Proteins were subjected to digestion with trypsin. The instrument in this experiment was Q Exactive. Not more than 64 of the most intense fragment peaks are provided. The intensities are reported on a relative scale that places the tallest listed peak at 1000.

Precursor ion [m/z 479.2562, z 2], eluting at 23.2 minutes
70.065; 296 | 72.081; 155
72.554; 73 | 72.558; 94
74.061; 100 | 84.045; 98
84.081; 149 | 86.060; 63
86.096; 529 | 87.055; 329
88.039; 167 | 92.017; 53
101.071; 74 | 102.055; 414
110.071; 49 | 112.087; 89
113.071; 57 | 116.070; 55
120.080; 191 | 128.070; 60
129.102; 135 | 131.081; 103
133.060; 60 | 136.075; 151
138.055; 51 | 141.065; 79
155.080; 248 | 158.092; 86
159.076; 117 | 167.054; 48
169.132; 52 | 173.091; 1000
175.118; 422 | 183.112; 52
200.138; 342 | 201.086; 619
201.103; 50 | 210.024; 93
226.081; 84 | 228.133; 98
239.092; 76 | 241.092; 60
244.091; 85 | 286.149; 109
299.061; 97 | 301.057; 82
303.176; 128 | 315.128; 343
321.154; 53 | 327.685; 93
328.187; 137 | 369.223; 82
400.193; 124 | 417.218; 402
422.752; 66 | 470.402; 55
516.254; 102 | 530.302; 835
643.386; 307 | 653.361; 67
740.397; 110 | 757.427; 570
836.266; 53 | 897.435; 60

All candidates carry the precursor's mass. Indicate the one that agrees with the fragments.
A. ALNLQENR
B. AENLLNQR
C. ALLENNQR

B, AENLLNQR.

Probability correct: 0.99
Explained peaks: 173.091 [a2] | 530.302 [y4] | 201.086 [b2] | 757.427 [y6] | 86.096 [imm. L/I] | 175.118 [y1] | 102.055 [imm. E] | 417.218 [y3] | 315.128 [b3] | 200.138 [internal NL-CO] | 87.055 [imm. N] | 643.386 [y5] | 303.176 [y2] | 400.193 [y3-NH3] | 740.397 [y6-NH3] | 286.149 [y2-NH3] | 228.133 [internal NL] | 84.045 [imm. E-H2O] | 112.087 [imm. R-NH3] | 158.092 [y1-NH3] | 244.091 [internal EN] | 226.081 [internal EN-H2O] | 101.071 [imm. Q]